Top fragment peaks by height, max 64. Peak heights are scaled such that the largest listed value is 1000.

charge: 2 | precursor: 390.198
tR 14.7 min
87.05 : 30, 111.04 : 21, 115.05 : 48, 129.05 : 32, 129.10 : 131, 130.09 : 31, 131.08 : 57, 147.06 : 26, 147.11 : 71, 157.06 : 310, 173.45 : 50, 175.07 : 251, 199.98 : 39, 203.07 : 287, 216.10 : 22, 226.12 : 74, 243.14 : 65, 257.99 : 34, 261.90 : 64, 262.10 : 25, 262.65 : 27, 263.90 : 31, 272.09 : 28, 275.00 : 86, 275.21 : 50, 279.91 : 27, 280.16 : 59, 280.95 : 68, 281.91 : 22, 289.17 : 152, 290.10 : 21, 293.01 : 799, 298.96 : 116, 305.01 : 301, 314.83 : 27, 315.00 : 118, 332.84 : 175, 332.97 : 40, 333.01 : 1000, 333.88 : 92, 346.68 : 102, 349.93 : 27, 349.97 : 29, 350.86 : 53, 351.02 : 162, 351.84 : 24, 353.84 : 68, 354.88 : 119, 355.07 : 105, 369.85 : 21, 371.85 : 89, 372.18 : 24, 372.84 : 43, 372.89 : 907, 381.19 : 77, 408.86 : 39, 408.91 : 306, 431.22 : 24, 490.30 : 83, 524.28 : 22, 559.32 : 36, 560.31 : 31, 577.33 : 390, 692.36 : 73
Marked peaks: y1 +K = 147.11; y2 +K = 275.21; y4 +TN = 490.30; y5 +S = 577.33; y5++ = 289.17; y6 +D = 692.36; y6++ = 346.68; b2 +SD = 203.07; b3 +S = 290.10; y1-H2O = 129.10; y1-NH3 = 130.09; y5-H2O = 559.32; y5-NH3 = 560.31; y5-H2O++ = 280.16; b3-H2O = 272.09; a2 = 175.07; p-H2O++ = 381.19; int STNK = 431.22; imm(N) = 87.05
Possible peptides: {"SDSTNKK": "confident, 98%"}
Modified residues: none; Backbone bonds with an ion: 5 of 6; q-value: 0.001; Measured neutral mass: 778.381 Da

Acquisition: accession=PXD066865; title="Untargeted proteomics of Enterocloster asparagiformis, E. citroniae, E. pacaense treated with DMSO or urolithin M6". Sample conditions: material: cell lysate; treatment: vehicle (DMSO); time: 4 h. Digestion of the proteins employed trypsin. MS instrument: Orbitrap Fusion.